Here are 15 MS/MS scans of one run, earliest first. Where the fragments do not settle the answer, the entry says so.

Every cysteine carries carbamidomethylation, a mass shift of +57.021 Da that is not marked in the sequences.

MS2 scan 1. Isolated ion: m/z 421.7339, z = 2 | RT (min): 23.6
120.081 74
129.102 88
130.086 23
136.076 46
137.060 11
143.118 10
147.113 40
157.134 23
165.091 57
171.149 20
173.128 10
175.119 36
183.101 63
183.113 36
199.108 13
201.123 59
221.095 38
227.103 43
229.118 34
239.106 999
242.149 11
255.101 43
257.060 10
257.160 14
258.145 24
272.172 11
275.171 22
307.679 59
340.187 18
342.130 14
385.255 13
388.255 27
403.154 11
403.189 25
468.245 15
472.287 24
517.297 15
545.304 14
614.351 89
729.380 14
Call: LDPEIQK 50% or IDPEIQK 50%
What each peak is for the first candidate:
147.11 y1+
275.17 y2+
388.26 y3+
517.30 y4+
614.35 y5+
307.68 y5++
729.38 y6+
229.12 b2+
129.10 y1-H2O+
130.09 y1-NH3+
257.16 y2-H2O+
258.15 y2-NH3+
201.12 a2+

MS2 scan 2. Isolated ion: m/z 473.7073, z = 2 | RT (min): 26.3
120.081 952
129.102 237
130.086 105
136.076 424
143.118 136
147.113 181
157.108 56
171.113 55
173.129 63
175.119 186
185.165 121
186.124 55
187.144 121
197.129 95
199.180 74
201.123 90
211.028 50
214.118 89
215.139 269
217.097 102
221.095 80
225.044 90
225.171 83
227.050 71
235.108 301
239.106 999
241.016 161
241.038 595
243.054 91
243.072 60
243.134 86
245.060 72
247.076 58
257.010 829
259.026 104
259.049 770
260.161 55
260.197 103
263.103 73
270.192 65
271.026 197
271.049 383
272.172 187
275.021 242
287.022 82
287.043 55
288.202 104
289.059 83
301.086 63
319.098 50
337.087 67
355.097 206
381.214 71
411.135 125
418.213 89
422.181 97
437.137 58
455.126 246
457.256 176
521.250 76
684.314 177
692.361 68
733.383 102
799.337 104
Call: FDYVCSR 85% or something else 15%
Backbone bonds with an ion: 5 of 6
What each peak is:
175.12 y1+
422.18 y3+
521.25 y4+
684.31 y5+
799.34 y6+
263.10 b2+
157.11 y1-H2O+
235.11 a2+
120.08 F immonium
136.08 Y immonium

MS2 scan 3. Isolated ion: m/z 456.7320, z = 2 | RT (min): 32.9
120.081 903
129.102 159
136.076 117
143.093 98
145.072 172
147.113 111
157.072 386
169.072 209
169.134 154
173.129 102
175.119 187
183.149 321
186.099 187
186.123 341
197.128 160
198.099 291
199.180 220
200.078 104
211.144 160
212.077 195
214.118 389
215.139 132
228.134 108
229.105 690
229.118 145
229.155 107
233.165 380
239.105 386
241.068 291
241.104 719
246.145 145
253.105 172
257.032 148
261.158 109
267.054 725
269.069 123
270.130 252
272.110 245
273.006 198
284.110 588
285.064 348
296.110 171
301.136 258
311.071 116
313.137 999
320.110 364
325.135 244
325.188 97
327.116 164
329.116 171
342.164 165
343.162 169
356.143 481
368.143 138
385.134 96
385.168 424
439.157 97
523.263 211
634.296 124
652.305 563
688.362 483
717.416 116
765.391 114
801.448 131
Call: FLESGGFR 75% or something else 25%
What each peak is:
175.12 y1+
523.26 y5+
652.31 y6+
765.39 y7+
261.16 b2+
634.30 y6-H2O+
233.17 a2+
120.08 F immonium

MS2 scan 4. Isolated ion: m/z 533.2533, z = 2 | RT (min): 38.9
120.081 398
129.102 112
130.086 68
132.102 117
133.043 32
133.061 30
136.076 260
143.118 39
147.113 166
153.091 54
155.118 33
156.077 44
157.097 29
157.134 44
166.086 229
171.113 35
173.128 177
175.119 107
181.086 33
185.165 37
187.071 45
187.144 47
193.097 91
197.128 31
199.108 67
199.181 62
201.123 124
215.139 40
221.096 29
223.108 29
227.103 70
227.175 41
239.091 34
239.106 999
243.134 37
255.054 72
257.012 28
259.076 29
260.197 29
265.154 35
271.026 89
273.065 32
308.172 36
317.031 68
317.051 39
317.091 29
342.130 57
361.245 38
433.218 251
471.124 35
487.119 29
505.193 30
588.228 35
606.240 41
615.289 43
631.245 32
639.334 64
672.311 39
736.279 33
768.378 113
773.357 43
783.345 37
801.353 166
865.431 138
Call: LGHGSYGEVF 85% or something else 15%
Backbone bonds with an ion: 6 of 9
What each peak is:
166.09 y1+
265.15 y2+
171.11 b2+
308.17 b3+
615.29 b6+
672.31 b7+
801.35 b8+
783.35 b8-H2O+
143.12 a2+
773.36 a8+
120.08 F immonium
136.08 Y immonium

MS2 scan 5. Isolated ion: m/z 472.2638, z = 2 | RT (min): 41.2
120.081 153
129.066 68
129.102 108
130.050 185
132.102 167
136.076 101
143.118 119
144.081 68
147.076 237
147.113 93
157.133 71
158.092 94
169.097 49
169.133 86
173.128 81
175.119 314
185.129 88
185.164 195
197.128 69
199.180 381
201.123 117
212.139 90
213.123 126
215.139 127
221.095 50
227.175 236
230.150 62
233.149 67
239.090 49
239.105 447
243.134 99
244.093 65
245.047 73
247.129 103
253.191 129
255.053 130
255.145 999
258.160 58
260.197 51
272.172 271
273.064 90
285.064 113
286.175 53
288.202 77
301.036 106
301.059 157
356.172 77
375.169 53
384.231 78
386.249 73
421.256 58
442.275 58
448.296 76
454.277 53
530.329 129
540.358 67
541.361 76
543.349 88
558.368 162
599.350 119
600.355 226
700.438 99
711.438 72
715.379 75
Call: AGDGLIELR 70% or something else 30%
What each peak is:
175.12 y1+
288.20 y2+
530.33 y4+
700.44 y6+
129.07 b2+
244.09 b3+
158.09 y1-NH3+

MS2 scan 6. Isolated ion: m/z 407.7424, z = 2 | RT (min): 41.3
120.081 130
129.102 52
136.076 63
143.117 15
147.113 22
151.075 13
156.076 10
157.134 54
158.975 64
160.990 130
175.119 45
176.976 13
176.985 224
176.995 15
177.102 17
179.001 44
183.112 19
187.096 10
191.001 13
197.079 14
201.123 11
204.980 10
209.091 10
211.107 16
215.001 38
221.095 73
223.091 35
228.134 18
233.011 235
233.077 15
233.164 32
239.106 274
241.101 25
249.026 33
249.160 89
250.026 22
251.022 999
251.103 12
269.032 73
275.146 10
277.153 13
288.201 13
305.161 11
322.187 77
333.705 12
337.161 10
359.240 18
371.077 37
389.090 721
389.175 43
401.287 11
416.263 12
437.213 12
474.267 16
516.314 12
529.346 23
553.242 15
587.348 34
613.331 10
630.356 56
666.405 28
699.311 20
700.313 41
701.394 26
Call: ISPSAALR 20% or LNLDALR 20% or LNIDALR 20% or something else 40%
What each peak is for the first candidate:
175.12 y1+
288.20 y2+
359.24 y3+
701.39 y7+
201.12 b2+
183.11 b2-H2O+

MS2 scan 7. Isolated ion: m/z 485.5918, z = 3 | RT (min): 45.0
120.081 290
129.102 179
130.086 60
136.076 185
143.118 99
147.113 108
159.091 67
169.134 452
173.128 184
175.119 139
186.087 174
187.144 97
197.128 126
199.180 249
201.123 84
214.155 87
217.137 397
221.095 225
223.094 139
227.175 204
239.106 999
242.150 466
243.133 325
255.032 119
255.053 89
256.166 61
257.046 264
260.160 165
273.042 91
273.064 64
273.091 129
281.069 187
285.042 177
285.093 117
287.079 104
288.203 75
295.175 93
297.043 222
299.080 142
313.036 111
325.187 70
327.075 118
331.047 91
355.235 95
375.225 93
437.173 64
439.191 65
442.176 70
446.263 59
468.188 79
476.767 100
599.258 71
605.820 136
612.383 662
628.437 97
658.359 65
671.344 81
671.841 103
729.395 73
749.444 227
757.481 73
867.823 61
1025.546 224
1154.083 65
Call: IMGQFEHPNIIR 99%
Backbone bonds with an ion: 7 of 11
What each peak is:
175.12 y1+
288.20 y2+
612.38 y5+
749.44 y6+
375.23 y6++
1025.55 y8+
605.82 y10++
671.34 y11++
217.14 a2+
325.19 internal PNI
120.08 F immonium
671.84 y11++ isotope

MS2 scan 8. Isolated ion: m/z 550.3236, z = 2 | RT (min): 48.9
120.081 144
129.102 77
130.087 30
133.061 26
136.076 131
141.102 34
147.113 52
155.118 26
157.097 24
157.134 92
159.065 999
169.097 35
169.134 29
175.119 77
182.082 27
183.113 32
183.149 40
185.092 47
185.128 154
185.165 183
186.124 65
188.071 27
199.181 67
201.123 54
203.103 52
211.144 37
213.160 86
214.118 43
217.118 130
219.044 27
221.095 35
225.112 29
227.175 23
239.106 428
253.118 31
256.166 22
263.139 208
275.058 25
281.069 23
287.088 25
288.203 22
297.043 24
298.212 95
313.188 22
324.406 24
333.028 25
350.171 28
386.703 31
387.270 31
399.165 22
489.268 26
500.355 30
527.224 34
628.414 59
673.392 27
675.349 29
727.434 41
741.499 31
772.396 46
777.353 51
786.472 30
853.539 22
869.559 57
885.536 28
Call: TEQLQIVLR 90%
Backbone bonds with an ion: 7 of 8
What each peak is:
175.12 y1+
288.20 y2+
387.27 y3+
500.36 y4+
628.41 y5+
741.50 y6+
869.56 y7+
203.10 a2+

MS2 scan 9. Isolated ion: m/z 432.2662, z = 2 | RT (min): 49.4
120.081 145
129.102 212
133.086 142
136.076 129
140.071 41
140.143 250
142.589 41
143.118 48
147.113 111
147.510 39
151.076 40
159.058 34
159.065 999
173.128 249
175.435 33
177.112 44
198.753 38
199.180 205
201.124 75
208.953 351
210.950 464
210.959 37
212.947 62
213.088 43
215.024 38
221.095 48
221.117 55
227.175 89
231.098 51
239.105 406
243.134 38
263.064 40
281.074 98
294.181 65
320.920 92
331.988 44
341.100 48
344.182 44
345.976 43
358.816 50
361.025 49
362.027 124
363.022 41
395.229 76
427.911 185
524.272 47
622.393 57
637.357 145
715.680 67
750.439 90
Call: ILLETFK 95%
Backbone bonds with an ion: 6 of 6
What each peak is:
147.11 y1+
294.18 y2+
395.23 y3+
524.27 y4+
637.36 y5+
750.44 y6+
227.18 b2+
129.10 y1-H2O+
199.18 a2+
120.08 F immonium

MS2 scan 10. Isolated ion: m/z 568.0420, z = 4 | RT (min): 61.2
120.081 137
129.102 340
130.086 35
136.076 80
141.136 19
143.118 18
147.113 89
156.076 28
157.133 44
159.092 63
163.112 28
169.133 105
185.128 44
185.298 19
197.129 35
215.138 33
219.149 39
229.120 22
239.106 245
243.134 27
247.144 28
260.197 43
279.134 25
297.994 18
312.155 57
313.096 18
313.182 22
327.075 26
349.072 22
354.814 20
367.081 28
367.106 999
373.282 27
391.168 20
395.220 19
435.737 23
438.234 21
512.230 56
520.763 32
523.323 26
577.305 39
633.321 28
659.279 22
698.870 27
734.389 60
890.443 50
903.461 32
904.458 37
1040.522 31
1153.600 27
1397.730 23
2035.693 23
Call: YKPVDAEALELHDYHDIIK 90%
Backbone bonds with an ion: 7 of 18
What each peak is:
147.11 y1+
260.20 y2+
373.28 y3+
313.18 y5++
903.46 y7+
1040.52 y8+
520.76 y8++
1153.60 y9+
577.31 y9++
129.10 y1-H2O+
130.09 y1-NH3+
633.32 y10-NH3++
136.08 Y immonium

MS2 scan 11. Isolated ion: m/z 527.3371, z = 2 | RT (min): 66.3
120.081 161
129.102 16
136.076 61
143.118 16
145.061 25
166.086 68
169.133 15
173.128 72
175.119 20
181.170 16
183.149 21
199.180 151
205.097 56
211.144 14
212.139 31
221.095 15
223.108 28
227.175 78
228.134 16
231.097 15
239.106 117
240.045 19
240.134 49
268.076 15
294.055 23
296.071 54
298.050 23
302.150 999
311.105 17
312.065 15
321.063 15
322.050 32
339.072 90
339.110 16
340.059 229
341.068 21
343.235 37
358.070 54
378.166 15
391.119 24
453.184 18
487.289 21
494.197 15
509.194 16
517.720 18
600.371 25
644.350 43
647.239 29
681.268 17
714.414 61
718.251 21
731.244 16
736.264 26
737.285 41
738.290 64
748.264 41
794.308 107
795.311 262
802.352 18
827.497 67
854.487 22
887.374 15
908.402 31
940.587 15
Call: LLINLGSPVK 90%
Backbone bonds with an ion: 6 of 9
What each peak is:
343.24 y3+
487.29 y5+
600.37 y6+
714.41 y7+
827.50 y8+
940.59 y9+
227.18 b2+
129.10 y1-H2O+
199.18 a2+

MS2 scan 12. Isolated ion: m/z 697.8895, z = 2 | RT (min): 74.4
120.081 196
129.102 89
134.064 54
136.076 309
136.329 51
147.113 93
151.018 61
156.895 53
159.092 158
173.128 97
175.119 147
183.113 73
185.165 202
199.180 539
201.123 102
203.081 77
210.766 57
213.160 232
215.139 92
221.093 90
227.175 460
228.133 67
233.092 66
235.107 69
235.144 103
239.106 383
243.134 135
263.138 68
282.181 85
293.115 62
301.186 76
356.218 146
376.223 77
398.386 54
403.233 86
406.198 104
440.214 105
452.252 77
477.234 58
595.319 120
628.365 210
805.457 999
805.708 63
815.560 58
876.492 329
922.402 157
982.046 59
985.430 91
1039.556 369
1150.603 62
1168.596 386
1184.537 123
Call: ILEYAPLGTVYR 99%
Backbone bonds with an ion: 6 of 11
What each peak is:
175.12 y1+
595.32 y5+
805.46 y7+
403.23 y7++
876.49 y8+
1039.56 y9+
1168.60 y10+
227.18 b2+
356.22 b3+
199.18 a2+
173.13 internal TV-CO
183.11 internal TV-H2O
201.12 internal TV
215.14 internal LE-CO
235.11 internal YA
235.14 internal VY-CO
243.13 internal LE
263.14 internal VY
282.18 internal APL
293.12 internal EY
406.20 internal LEY
477.23 internal LEYA
136.08 Y immonium

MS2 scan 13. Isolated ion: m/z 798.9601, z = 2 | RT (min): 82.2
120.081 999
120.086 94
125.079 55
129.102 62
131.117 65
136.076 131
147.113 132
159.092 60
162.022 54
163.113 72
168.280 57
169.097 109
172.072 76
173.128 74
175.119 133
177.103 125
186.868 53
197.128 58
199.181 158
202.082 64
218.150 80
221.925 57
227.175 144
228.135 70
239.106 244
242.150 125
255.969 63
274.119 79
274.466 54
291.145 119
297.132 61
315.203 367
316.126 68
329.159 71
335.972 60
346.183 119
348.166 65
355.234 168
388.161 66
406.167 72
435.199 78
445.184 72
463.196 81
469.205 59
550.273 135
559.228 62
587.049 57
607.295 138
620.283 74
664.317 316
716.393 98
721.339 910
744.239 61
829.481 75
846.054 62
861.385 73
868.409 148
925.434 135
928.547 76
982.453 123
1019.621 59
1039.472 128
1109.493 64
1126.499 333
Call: ILQWQVLSNTVPAK 99%
Backbone bonds with an ion: 8 of 13
What each peak is:
147.11 y1+
218.15 y2+
315.20 y3+
716.39 y7+
829.48 y8+
928.55 y9+
227.18 b2+
355.23 b3+
129.10 y1-H2O+
199.18 a2+
159.09 W immonium

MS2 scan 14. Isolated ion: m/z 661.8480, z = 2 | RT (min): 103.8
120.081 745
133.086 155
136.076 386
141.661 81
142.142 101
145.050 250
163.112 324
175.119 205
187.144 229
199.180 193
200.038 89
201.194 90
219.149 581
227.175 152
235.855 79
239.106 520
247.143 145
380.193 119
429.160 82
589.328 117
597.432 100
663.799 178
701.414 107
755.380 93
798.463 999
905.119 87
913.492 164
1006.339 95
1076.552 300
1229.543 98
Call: FVYDPLLNWR 99%
Backbone bonds with an ion: 5 of 9
What each peak is:
175.12 y1+
701.41 y5+
798.46 y6+
913.49 y7+
1076.55 y8+
247.14 b2+
219.15 a2+
199.18 internal LL-CO
227.18 internal LL
120.08 F immonium
136.08 Y immonium

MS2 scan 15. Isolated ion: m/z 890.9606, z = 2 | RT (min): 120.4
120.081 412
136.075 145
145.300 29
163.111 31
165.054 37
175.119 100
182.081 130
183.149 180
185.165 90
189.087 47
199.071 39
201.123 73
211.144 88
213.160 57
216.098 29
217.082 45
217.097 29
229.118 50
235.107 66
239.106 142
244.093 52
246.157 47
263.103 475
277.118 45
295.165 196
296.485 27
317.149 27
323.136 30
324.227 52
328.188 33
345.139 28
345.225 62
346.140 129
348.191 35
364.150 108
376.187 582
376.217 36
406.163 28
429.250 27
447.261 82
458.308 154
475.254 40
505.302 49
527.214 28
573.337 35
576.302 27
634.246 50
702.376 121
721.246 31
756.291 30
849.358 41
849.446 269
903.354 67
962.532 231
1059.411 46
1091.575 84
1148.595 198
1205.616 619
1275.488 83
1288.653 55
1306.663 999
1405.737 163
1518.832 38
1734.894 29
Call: FDLVTGGELFEDIVAR 99%
Backbone bonds with an ion: 14 of 15
What each peak is:
175.12 y1+
246.16 y2+
345.23 y3+
458.31 y4+
573.34 y5+
702.38 y6+
849.45 y7+
962.53 y8+
1091.58 y9+
1148.60 y10+
1205.62 y11+
1306.66 y12+
1405.74 y13+
263.10 b2+
376.19 b3+
475.25 b4+
576.30 b5+
1288.65 y12-H2O+
235.11 a2+
348.19 a3+
447.26 a4+
185.17 internal LV-CO
201.12 internal VT
213.16 internal LV
216.10 internal TGG
229.12 internal DL
244.09 internal GGE
277.12 internal FE
328.19 internal DLV
345.14 internal TGGE
120.08 F immonium

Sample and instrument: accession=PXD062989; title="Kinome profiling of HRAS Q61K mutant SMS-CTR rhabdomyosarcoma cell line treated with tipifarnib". The specimen is from Homo sapiens. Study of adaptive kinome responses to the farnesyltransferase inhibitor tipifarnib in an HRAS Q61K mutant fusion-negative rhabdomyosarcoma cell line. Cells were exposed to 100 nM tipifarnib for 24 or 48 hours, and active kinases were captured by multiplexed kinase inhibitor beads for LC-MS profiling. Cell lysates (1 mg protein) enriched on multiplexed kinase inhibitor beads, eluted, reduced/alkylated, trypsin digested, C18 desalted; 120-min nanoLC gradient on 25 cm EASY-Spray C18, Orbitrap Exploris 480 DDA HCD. Recorded for this sample: strain: SMS-CTR; material: rhabdomyosarcoma cell line; genotype: HRAS Q61K mutant; extract: multiplexed kinase inhibitor bead enrichment. The digestion used trypsin. The data were collected using HCD fragmentation.